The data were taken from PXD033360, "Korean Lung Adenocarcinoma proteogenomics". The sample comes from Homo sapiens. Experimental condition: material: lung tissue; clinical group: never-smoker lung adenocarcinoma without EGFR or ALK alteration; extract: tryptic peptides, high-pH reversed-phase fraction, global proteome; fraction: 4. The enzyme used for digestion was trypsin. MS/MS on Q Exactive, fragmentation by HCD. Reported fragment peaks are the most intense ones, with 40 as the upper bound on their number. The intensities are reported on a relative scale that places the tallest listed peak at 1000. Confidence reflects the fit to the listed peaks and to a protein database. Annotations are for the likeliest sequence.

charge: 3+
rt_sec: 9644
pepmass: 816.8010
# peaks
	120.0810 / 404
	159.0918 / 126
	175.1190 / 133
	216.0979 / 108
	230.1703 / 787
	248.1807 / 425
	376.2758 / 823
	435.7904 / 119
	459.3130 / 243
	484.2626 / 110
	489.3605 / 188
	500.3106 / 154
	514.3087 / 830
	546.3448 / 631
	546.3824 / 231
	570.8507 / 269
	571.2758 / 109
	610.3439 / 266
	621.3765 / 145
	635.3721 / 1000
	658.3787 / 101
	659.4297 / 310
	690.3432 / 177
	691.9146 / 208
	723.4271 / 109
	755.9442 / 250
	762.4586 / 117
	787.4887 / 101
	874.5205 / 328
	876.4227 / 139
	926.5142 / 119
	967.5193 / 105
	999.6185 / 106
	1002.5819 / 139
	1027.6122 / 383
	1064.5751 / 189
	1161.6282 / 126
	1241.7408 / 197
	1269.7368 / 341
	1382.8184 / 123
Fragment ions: 376.2758 = y1, 610.3439 = y3, 723.4271 = y4, 1027.6122 = b7, 514.3087 = b7(2+), 570.8507 = b8(2+), 1269.7368 = b9, 635.3721 = b9(2+), 1382.8184 = b10, 691.9146 = b10(2+), 755.9442 = b11(2+), 459.3130 = y2-64, 546.3448 = y3-64, 659.4297 = y4-64, 787.4887 = y5-64, 874.5205 = y6-64, 1002.5819 = y7-64, 999.6185 = a7, 1241.7408 = a9, 216.0979 = internal QS, 230.1703 = tag ion
Matches:
* (tmt)-RTLQGLEIELQSQLSM(ox)K(tmt) (tentative, 60%)
* (tmt)-RTIQGLEIELQSQLSM(ox)K(tmt) (tentative, 40%)
I/L variants: identical fragment masses.
Precursor neutral mass: 2447.381 Da